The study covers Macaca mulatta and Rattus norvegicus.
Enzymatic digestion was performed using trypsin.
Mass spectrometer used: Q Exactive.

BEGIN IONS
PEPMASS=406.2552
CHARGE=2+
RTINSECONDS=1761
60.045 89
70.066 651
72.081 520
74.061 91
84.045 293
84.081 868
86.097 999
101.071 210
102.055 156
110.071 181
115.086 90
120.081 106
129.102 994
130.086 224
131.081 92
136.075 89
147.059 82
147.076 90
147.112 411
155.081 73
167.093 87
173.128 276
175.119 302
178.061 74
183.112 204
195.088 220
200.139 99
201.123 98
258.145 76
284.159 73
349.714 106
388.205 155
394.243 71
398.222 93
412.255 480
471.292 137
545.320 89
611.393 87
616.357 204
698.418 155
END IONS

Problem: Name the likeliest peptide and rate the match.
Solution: LSAKPPAK
Estimated confidence: 99%

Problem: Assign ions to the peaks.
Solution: 86.097 (L/I immonium) | 129.102 (y1-H2O) | 84.081 (K-NH3 immonium) | 70.066 (P immonium) | 412.255 (y4) | 147.112 (y1) | 173.128 (a2) | 130.086 (y1-NH3) | 183.112 (b2-H2O) | 698.418 (y7) | 349.714 (y7 2+) | 200.139 (y2-H2O) | 201.123 (b2) | 60.045 (S immonium) | 394.243 (y4-H2O)

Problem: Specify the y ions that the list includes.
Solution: y1, y4 and y7.

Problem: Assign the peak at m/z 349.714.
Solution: Ion y7 2+ is the peak at m/z 349.714: the last 7 residues (SAKPPAK), charge 2+.